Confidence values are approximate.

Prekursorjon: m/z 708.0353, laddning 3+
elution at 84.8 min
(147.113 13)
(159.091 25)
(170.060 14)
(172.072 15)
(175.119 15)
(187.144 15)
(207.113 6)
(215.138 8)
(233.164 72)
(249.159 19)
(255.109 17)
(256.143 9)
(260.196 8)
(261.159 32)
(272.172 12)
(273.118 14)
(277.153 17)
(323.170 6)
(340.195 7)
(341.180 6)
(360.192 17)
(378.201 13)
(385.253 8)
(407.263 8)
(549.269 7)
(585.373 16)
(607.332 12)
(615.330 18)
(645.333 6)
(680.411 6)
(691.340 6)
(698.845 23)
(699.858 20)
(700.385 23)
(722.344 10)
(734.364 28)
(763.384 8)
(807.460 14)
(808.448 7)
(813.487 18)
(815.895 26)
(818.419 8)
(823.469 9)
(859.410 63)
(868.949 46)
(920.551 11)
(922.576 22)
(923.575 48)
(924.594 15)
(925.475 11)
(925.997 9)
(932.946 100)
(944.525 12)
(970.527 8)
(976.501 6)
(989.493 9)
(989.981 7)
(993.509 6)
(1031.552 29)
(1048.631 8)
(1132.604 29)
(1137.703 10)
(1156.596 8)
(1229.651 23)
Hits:
- GNTITDDDLEKLSEALFIK, probability 0.99
Molecular formula: C93H152N22O34
Theoretical neutral mass: 2121.0841 Da
Error: -0.0 ppm
Backbone bonds with an ion: 10 of 18
From protein: EndoU domain-containing protein (A0A7M7G8R8)
Taxon: Nasonia vitripennis
Neutral mass: 2121.084 Da
Residues the ladder does not order: G1-N2, D6-E10, S13-L16
Peak identities:
y1: 147.113
b2: 172.072
b3-18: 255.109
y2: 260.196
b3: 273.118
y3: 407.263
y7: 807.460
y14^2: 818.419
y15^2: 868.949
y8: 920.551
y16^2: 925.475
y9: 1048.631
Probable second peptide in the scan: WPTSMLDSILPR [z=2] - y1 175.119, y2 272.172, y3 385.253, y5 585.373, y8 944.525, y9 1031.552, y10 1132.604, y11 1229.651

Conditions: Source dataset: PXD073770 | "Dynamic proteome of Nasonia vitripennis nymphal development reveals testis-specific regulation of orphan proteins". This one is from Nasonia vitripennis. Protease: trypsin. Tandem mass spectra were obtained on Q Exactive HF.